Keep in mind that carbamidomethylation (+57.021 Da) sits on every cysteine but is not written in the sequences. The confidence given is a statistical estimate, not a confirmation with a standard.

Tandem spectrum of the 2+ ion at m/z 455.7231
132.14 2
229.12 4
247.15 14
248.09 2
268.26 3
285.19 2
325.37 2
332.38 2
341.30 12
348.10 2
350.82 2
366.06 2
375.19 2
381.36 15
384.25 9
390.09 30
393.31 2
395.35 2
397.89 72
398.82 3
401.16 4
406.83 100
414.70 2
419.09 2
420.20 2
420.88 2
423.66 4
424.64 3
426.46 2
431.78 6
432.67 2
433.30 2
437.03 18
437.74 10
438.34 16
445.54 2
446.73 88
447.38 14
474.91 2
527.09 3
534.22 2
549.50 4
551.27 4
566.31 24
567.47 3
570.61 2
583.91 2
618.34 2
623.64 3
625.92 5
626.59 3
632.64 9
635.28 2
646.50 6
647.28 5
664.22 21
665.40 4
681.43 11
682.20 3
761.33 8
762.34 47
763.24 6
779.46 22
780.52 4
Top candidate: QRVS[Phospho]IDL (prob. 98%)
PTMs: phosphorylation on S4 | Precursor error: -0.5 ppm | Bonds covered: 5 of 6 | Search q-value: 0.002 | Observed mass: 909.432 Da | Stretches of unproven order: Q1-R2
Labelled peaks: 229.12 [y(2)-H2O+]; 247.15 [y(2)+]; 268.26 [b(2)-NH3+]; 285.19 [b(2)+]; 341.30 [b(6)-H3PO4++]; 384.25 [b(3)+]; 390.09 [b(6)++]; 406.83 [prec-H3PO4++]; 446.73 [prec-H2O++]; 527.09 [y(4)+]; 551.27 [b(4)+]; 566.31 [b(5)-H3PO4+]; 567.47 [b(5)-H3PO4+ M+1]; 664.22 [b(5)+]; 665.40 [b(5)+ M+1]; 681.43 [b(6)-H3PO4+]; 761.33 [b(6)-H2O+]; 762.34 [b(6)-NH3+]; 763.24 [b(6)-NH3+ M+1]; 779.46 [b(6)+]; 780.52 [b(6)+ M+1]

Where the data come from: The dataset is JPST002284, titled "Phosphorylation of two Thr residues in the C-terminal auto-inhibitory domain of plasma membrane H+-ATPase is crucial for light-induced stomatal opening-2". The analysed material came from Arabidopsis thaliana. Guard cell protoplasts, TCA precipitation, urea lysis, reduction/alkylation, Lys-C/trypsin digestion, HAMMOC titania phosphopeptide enrichment, nanoLC C18 (80 min gradient), LTQ-Orbitrap DDA. Sample details: material: guard cell protoplasts; extract: phosphopeptide enrichment (HAMMOC titania). Proteins were digested with trypsin. The mass spectrometer used for acquisition was LTQ Orbitrap. Expect fragment mass errors of up to 0.5 m/z.